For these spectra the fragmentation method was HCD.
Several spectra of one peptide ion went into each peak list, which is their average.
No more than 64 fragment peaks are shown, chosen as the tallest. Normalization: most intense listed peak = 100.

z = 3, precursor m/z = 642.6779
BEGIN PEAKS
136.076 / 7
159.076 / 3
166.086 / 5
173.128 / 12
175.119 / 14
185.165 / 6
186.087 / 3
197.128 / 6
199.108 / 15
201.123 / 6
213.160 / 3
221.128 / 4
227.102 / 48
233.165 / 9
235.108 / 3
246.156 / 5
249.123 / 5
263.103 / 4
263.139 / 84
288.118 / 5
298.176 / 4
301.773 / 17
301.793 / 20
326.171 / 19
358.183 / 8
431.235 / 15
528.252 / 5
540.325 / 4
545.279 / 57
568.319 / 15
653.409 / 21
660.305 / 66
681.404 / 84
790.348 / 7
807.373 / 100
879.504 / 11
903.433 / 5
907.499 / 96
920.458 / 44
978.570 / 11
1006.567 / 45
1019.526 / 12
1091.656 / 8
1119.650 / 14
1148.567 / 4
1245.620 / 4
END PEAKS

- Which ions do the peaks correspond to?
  [(175.119, "y1"), (246.156, "y2"), (431.235, "y4"), (545.279, "y5"), (660.305, "y6"), (807.373, "y7"), (920.458, "y8"), (1019.526, "y9"), (1148.567, "y10"), (1245.620, "y11"), (358.183, "b3"), (568.319, "b5"), (681.404, "b6"), (907.499, "b8"), (1006.567, "b9"), (1119.650, "b10"), (528.252, "y5-NH3"), (790.348, "y7-NH3"), (903.433, "y8-NH3"), (540.325, "a5"), (653.409, "a6"), (879.504, "a8"), (978.570, "a9"), (1091.656, "a10"), (185.165, "internal-VL-CO"), (186.087, "internal-GQ"), (199.108, "internal-PE-CO"), (213.160, "internal-VL"), (227.102, "internal-PE"), (235.108, "internal-FD-CO"), (263.103, "internal-FD"), (326.171, "internal-PEV")]

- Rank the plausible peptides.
  NSRPLLPEVLFDNGQAR (confidence 99%)

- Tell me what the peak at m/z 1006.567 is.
  mz=1006.567; ion=b9; description=the first 9 residues (NSRPLLPEV), charge 1+